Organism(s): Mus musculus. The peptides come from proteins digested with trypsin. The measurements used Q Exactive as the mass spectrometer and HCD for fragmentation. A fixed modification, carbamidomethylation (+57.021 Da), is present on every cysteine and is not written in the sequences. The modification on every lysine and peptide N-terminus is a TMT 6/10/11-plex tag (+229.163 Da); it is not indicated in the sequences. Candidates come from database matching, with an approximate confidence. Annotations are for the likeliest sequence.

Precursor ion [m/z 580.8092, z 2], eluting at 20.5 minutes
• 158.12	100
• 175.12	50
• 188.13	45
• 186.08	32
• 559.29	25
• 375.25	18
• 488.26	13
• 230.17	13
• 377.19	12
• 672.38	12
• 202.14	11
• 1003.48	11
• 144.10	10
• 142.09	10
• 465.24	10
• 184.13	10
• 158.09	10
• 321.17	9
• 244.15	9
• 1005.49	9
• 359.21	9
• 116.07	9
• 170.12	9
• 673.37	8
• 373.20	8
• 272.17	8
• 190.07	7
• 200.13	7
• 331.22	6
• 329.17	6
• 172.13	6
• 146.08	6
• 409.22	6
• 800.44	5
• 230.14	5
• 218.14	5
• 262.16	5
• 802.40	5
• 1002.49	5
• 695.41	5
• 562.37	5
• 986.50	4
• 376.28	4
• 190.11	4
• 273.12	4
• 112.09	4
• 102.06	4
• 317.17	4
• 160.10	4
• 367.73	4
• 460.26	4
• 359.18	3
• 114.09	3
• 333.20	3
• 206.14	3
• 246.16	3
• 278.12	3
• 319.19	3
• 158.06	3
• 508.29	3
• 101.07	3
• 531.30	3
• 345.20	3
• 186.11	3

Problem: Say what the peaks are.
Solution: y1 at 175.12; b3 at 559.29; b2 at 488.26; tag ion at 230.17; b4 at 672.38; y1-NH3 at 158.09; b1 at 359.21; y6 at 673.37; a1 at 331.22; b5 at 800.44; y7 at 802.40; b7 at 986.50; y2-NH3 at 273.12; immonium R-NH3 at 112.09; immonium E at 102.06; a2 at 460.26; immonium Q at 101.07; a3 at 531.30

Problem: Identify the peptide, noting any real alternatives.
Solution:
1. EEALQADR - 99%

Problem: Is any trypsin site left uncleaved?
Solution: No missed cleavages.